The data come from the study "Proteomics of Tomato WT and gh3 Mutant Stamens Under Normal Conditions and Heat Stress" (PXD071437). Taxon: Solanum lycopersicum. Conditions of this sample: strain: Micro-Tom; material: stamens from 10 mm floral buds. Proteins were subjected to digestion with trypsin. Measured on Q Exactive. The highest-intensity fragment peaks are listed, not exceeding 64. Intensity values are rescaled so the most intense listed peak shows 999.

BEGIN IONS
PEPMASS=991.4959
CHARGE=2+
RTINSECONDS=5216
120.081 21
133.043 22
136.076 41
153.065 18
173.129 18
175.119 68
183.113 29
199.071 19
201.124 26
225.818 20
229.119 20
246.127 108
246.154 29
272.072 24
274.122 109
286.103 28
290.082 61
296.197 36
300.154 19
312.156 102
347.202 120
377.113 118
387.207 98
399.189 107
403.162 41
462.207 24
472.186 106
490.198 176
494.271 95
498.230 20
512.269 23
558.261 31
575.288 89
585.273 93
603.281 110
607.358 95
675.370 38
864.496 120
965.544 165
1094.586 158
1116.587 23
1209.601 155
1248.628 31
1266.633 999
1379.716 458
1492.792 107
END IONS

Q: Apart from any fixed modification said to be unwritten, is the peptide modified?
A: Yes. To report: carbamidomethylation on C4.

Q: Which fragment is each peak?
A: {"y1 +R": 175.119, "y2 +A": 246.154, "y3 +T": 347.202, "y4 +F": 494.271, "y5 +L": 607.358, "y8 +GSI": 864.496, "y9 +T": 965.544, "y10 +E": 1094.586, "y11 +D": 1209.601, "y12 +G": 1266.633, "y13 +I": 1379.716, "y14 +L": 1492.792, "b2 +IS": 201.124, "b4 +EC(cam)": 490.198, "b5 +L": 603.281, "y12-H2O": 1248.628, "b2-H2O": 183.113, "b3-H2O": 312.156, "b4-H2O": 472.186, "b5-H2O": 585.273, "a2": 173.129, "a5": 575.288, "int. C(cam)L-CO": 246.127, "int. EC(cam)-H2O": 272.072, "int. C(cam)L": 274.122, "int. EC(cam)": 290.082, "int. SEC(cam)": 377.113, "int. C(cam)LI": 387.207, "int. EC(cam)L": 403.162, "Imm-F": 120.081, "Imm-C(cam)": 133.043}

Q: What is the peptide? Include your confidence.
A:
#1 ISEC(cam)LIGDETGSILFTAR - secure